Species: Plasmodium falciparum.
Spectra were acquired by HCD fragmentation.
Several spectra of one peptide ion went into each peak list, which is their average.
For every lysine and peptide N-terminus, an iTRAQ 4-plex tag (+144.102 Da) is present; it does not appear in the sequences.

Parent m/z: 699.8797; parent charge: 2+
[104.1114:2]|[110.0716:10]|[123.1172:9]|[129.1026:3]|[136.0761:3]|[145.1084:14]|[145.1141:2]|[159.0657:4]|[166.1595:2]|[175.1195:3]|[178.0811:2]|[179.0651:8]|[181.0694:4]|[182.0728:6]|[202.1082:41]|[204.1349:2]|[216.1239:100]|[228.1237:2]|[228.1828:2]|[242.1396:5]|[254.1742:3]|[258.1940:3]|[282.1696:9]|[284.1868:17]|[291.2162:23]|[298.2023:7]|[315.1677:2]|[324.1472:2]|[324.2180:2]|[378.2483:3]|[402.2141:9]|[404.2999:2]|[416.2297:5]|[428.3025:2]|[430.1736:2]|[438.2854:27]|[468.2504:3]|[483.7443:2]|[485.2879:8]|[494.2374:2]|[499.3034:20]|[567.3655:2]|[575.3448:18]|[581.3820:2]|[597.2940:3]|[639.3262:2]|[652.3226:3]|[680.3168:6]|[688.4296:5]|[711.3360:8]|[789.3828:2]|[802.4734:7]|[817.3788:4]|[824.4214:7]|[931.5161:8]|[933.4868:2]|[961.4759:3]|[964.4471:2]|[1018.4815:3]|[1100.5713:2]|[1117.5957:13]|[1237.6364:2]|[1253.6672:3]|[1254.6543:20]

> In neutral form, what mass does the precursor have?
Applying (m/z − 1.00728) × 2 yields 1397.745 Da.

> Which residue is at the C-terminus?
K (lysine).

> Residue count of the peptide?
It contains 8 residues.

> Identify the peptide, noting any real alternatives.
  HWENLHFK, near certain, 99%

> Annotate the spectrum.
110.0716 = imm. H; 145.1084 = cleaved tag; 254.1742 = a1+; 282.1696 = b1+; 291.2162 = y1+; 430.1736 = int. WEN; 438.2854 = y2+; 468.2504 = b2+; 494.2374 = int. ENLH; 575.3448 = y3+; 597.2940 = b3+; 688.4296 = y4+; 711.3360 = b4+; 802.4734 = y5+; 824.4214 = b5+; 931.5161 = y6+; 933.4868 = a6+; 961.4759 = b6+; 1100.5713 = y7-NH3+; 1117.5957 = y7+